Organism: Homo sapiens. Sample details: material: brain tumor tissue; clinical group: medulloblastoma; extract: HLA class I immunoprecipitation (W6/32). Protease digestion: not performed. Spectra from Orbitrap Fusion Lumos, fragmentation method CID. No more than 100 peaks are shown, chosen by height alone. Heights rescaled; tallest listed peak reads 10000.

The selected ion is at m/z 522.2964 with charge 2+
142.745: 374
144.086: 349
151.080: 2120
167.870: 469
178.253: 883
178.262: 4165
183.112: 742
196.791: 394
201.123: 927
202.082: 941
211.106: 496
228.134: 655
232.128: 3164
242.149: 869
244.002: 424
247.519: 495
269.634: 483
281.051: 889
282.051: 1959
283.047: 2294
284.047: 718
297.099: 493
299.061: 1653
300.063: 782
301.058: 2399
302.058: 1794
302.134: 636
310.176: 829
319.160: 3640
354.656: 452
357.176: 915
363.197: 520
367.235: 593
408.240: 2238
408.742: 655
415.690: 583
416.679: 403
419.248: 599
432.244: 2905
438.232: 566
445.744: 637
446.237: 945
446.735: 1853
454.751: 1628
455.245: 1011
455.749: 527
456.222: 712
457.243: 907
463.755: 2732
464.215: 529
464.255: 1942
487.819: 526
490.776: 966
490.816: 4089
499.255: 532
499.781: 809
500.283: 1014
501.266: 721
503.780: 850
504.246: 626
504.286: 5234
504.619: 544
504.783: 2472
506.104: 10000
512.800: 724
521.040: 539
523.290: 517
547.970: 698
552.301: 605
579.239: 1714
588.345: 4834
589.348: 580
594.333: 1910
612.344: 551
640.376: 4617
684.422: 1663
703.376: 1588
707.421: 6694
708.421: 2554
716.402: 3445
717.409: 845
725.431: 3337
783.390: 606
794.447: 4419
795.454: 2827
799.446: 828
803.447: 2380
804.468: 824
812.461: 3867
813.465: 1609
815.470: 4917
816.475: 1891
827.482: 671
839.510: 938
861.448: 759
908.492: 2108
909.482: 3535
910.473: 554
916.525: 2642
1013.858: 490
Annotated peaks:
y2 232.128
y3 319.160
y4 432.244
y5 588.345
y6 716.402
y7 815.470
y7^2 408.240
b5 612.344
b6 725.431
b7 812.461
b8^2 463.755
y3-NH3 302.134
b2-H2O 211.106
b3-H2O 310.176
b4-H2O 438.232
b5-H2O 594.333
b6-H2O 707.421
b7-H2O 794.447
b8-H2O 908.492
b8-NH3 909.482
b8-H2O^2 454.751
b8-NH3^2 455.245
a2 201.123
internal-SN 202.082
internal-VQ 228.134
y7^2+i 408.742
b8-NH3^2+i 455.749
b8^2+i 464.255
y5+i 589.348
b6-H2O+i 708.421
y6+i 717.409
b7-H2O+i 795.454
b7+i 813.465
y7+i 816.475
Best hit: EVVQRISNV (very strong, 99%)
Modified residues: none; Elemental formula: C44H78N14O15; Error: +1.1 ppm; Backbone bonds with an ion: 7 of 8; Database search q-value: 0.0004; From protein: Peptidylprolyl isomerase domain and WD repeat-containing protein 1 (PPWD1, Q96BP3); Protein's organism: Homo sapiens; Measured neutral mass: 1042.578 Da